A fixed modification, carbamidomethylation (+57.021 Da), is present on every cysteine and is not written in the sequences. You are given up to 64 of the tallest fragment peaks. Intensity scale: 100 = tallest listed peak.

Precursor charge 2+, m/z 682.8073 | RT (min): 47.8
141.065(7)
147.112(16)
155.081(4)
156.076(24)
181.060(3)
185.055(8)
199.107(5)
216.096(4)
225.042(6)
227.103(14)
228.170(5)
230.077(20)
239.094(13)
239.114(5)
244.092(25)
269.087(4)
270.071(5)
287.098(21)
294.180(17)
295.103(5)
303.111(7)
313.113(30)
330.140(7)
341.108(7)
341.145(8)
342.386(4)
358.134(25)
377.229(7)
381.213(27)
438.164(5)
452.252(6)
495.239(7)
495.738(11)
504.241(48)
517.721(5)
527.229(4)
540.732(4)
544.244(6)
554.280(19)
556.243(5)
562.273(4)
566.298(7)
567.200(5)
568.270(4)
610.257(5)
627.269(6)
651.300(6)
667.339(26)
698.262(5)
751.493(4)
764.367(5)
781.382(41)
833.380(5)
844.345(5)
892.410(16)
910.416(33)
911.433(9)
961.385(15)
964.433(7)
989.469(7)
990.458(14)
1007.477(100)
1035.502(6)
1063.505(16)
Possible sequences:
* AGDNPENTNASFK (confident)
Molecular formula: C56H85N17O23
Calculated monoisotopic mass: 1363.6004 Da
Precursor error: -0.3 ppm
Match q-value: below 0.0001
Measured neutral mass: 1363.600 Da
Order not shown by the fragments: A1-D3, T8-N9
Peaks accounted for: y(1) (147.112), PE-CO internal (199.107), a(3) (216.096), PE internal (227.103), DN internal (230.077), b(3) (244.092), GDN internal (287.098), y(2) (294.180), a(4) (330.140), b(4)-NH3 (341.108), NPE internal (341.145), b(4) (358.134), y(3) (381.213), b(5)-NH3 (438.164), y(4) (452.252), y(9)-H2O^2 (495.239), y(9)^2 (504.241), b(6)-NH3 (567.200), y(11)-NH3^2 (610.257), PENTNA internal (627.269), y(6) (667.339), y(7) (781.382), y(8)-H2O (892.410), y(8) (910.416), y(9)-H2O (989.469), y(9)-NH3 (990.458), y(9) (1007.477)

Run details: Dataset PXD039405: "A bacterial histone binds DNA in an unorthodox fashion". Sample details: organism: Bdellovibrio bacteriovorus; material: cells; extract: whole cell extract; method: Q Exactive, HCD, 120 min gradient. The proteins had been digested by trypsin. Fragmentation: HCD.